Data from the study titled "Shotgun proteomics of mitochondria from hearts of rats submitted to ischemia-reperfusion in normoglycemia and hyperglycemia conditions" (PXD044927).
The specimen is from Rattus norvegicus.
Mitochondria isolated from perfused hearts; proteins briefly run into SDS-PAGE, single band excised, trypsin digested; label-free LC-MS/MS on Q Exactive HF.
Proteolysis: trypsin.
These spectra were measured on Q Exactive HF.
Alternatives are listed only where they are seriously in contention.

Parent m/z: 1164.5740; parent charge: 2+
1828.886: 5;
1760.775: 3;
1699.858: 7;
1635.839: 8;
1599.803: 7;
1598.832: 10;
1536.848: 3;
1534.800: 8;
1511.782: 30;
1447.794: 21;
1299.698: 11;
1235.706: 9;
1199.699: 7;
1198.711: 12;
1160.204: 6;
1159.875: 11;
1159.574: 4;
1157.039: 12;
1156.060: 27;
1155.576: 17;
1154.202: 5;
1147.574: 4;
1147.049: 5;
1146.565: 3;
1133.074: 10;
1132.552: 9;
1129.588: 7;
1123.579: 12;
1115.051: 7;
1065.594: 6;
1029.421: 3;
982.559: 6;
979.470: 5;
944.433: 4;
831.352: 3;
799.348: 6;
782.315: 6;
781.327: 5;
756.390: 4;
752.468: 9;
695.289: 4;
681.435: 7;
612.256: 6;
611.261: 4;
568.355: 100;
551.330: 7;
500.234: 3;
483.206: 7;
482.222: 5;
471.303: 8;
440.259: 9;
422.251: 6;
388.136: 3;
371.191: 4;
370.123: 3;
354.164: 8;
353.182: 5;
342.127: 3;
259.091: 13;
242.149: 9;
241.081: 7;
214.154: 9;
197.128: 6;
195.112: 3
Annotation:
195.112 → int PP
214.154 → a2
241.081 → int EE-H2O
242.149 → b2
259.091 → int EE
353.182 → b3-H2O
354.164 → b3-NH3
371.191 → b3
422.251 → int PPAR
471.303 → y4
482.222 → b4-H2O
483.206 → b4-NH3
500.234 → b4
551.330 → y5-NH3
568.355 → y5
611.261 → b5-H2O
612.256 → b5-NH3
681.435 → y6
752.468 → y7
756.390 → y14++
799.348 → b7-H2O
979.470 → y18++
982.559 → y9
1029.421 → b9
1065.594 → y10-CH4SO
1129.588 → y10
1155.576 → parent-H2O++
1156.060 → parent-NH3++
1235.706 → y12-CH4SO
1299.698 → y12
1511.782 → y14
1534.800 → y15-CH4SO
1598.832 → y15
1699.858 → y16
1760.775 → b16
1828.886 → y17
Plausible peptides:
1) QLEEETSPDGIM(+15.99)TEALPPARK (almost certain, 99%)
Chemical formula: C98H162N26O37S | Calculated monoisotopic mass: 2327.1315 Da | Bond coverage: 13 of 20 | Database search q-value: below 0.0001 | Protein's organism: Rattus norvegicus | Measured neutral mass: 2327.133 Da | Stretches of unproven order: Q1-L2, P8-D9, G10-I11, T13-E14, P18-K21